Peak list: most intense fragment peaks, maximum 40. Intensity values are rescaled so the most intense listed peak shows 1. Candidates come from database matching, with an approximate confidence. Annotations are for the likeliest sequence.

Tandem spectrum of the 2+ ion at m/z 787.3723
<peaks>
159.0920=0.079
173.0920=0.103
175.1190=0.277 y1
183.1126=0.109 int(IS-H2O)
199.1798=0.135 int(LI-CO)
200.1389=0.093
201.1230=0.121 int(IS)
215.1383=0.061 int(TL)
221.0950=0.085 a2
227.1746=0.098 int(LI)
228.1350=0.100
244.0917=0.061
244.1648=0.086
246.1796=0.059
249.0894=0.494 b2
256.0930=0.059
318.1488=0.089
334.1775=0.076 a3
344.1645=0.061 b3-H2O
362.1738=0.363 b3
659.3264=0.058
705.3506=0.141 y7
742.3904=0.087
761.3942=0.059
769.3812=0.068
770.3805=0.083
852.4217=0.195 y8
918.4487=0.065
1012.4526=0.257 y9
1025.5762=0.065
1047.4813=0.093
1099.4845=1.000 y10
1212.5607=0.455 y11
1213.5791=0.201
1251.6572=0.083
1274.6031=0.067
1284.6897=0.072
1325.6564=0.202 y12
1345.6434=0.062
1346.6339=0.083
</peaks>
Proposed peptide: M[Oxidation]TLISC[Carbamidomethyl]FGEISGSR (prob. 99%)
Modified residues: oxidation on M1 and carbamidomethylation on C6 | Chemical formula: C65H108N18O23S2 | Theoretical neutral mass: 1572.7276 Da | Error: +1.5 ppm | Bond coverage: 7 of 13 | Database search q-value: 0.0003 | Protein match: H(+)-transporting two-sector ATPase (orfB, A0A0M4K692) | Protein positions: 101-114 | Precursor neutral mass: 1572.730 Da | Order taken from the database: M1-T2, G8-S13

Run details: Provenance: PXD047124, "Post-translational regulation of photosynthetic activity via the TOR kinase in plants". Source species: Nicotiana benthamiana. The sample: material: leaf; treatment: biotin labelling; time: 30 min; extract: streptavidin enrichment of biotinylated proteins. Digestion of the proteins employed trypsin. How were the spectra acquired? On Q Exactive, using HCD.